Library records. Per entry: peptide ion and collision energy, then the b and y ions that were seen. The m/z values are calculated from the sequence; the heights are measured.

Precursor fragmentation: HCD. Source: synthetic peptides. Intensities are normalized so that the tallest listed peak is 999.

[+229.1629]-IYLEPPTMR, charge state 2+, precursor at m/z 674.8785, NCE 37
175.12 250 y1
306.16 30 y2
343.25 320 b1
407.21 20 y3
504.26 30 y4
506.32 290 b2
601.31 999 y5
619.40 250 b3
730.36 40 y6
748.44 659 b4
843.44 80 y7
845.50 30 b5
1006.50 270 y8
1043.60 30 b7

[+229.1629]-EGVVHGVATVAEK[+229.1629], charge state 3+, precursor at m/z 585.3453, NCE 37
376.22 480 b5++
376.28 200 y1
404.73 999 b6++
416.23 30 b2
454.26 250 b7++
489.78 160 b8++
505.32 180 y2
515.30 270 b3
540.31 30 b9++
570.83 20 y9++
576.36 440 y3
614.37 579 b4
675.42 180 y4
751.43 60 b5
776.47 190 y5
808.45 30 b6
847.51 210 y6
907.52 20 b7
946.58 30 y7
1003.60 70 y8

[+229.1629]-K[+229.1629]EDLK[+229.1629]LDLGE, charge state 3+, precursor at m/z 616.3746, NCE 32
148.06 38 y1
205.08 77 y2
294.22 77 b1++
358.74 154 b2++
416.25 999 b3++
472.79 38 b4++
651.42 115 b5++
707.97 38 b6++
765.48 115 b7++
831.50 38 b3
903.53 38 y6
1016.62 154 y7

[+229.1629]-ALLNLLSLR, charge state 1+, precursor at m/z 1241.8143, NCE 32
175.12 330 y1
414.29 250 b2
527.38 360 b3
641.42 450 b4
754.50 839 b5
867.59 999 b6
954.62 619 b7
1067.70 460 b8

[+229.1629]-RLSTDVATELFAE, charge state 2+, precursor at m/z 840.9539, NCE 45
148.06 379 y1
219.10 241 y2
386.27 207 b1
451.27 620 b6++
486.79 930 b7++
537.31 448 b8++
601.83 448 b9++
687.44 34 b4
802.46 999 b5
901.53 207 b6
972.57 172 b7
1073.62 69 b8
1202.66 241 b9

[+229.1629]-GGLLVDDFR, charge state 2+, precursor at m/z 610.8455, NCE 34
175.12 70 y1
287.19 20 b1
322.19 999 y2
344.21 20 b2
437.21 110 y3
457.30 60 b3
570.38 100 b4
669.45 40 b5
784.48 100 b6
899.50 350 b7
1046.57 10 b8

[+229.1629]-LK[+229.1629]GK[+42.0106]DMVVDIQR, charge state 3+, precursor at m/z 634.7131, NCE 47
175.12 779 y1
303.18 120 y2
343.25 170 b1
350.76 60 b2++
379.27 30 b3++
416.26 739 y3
464.32 80 b4++
521.84 999 b5++
531.29 70 y4
587.36 180 b6++
630.36 40 y5
636.89 50 b7++
729.43 40 y6
743.94 40 b9++
860.47 120 y7
975.49 20 y8
1042.67 30 b5
1145.60 10 y9
1202.62 30 y10

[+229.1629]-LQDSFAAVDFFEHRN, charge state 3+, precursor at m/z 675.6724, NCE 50
133.06 10 y1
213.61 10 y3++
289.16 70 y2
343.25 470 b1
426.22 180 y3
471.31 260 b2
555.26 60 y4
586.34 999 b3
673.37 609 b4
702.33 30 y5
820.44 190 b5
849.40 30 y6
891.48 70 b6
962.51 20 b7
964.43 10 y7

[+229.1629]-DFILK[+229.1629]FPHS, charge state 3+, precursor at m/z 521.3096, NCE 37
243.11 70 y2
340.16 60 y3
345.20 40 b1
492.27 140 b2
538.35 999 b5++
605.35 210 b3
611.88 480 b6++
660.41 10 b7++
718.43 50 b4
844.49 10 y5
957.57 10 y6

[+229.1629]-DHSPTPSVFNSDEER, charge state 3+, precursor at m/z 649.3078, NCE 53
175.12 330 y1
241.63 250 b2++
285.15 130 b3++
304.16 220 y2
333.67 50 b4++
345.20 999 b1
384.20 10 b5++
433.20 170 y3
482.26 460 b2
548.23 20 y4
569.29 300 b3
635.26 30 y5
666.34 20 b4
749.31 20 y6
767.39 10 b5
896.37 30 y7
1082.47 10 y9

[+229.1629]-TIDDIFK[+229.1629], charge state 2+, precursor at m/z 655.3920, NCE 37
331.22 470 b1
376.28 470 y1
444.30 180 b2
523.34 450 y2
559.33 539 b3
636.43 529 y3
674.36 999 b4
751.46 350 y4
787.44 240 b5
866.48 180 y5
934.51 130 b6
979.57 140 y6

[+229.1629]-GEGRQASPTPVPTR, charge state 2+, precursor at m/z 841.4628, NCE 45
175.12 999 y1
276.17 40 y2
287.19 190 b1
373.22 480 y3
416.23 300 b2
458.25 220 b7++
472.29 70 y4
473.26 150 b3
506.77 40 b8++
557.30 220 b9++
569.34 290 y5
605.82 120 b10++
629.36 220 b4
633.85 90 y12++
655.36 70 b11++
757.42 30 b5
767.44 210 y7
828.45 60 b6
854.47 110 y8
915.48 100 b7
925.51 110 y9
1053.57 130 y10
1113.58 80 b9
1210.64 40 b10
1309.71 50 b11

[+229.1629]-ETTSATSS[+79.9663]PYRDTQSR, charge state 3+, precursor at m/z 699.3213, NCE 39
175.12 310 y1
262.15 50 y2
359.21 180 b1
381.70 60 y6++
390.21 30 y3
460.26 70 b2
463.23 20 y7++
491.26 440 y4
511.75 999 y8++
561.31 90 b3
606.28 170 y5
648.34 210 b4
719.38 290 b5
762.39 10 y6
820.42 180 b6
907.46 70 b7

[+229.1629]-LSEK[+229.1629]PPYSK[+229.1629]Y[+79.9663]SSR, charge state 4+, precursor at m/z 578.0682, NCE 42
175.12 430 y1
262.15 80 y2
343.25 230 b1
349.18 50 y3
430.29 140 b2
458.80 999 b4++
465.23 20 y9+++
475.24 30 y5++
507.32 100 b5++
518.75 60 y6++
559.33 280 b3
573.35 160 b9+++
584.31 70 y10+++
592.21 40 y4
600.29 40 y7++
627.33 20 y11+++
637.38 80 b7++
648.81 140 y8++
654.36 50 b10+++
656.34 100 y12+++
680.90 50 b8++
683.37 20 b11+++
697.34 250 y9++
712.38 310 b12+++
916.59 30 b4
1036.50 20 y6
1199.57 20 y7
1296.62 30 y8
1393.67 50 y9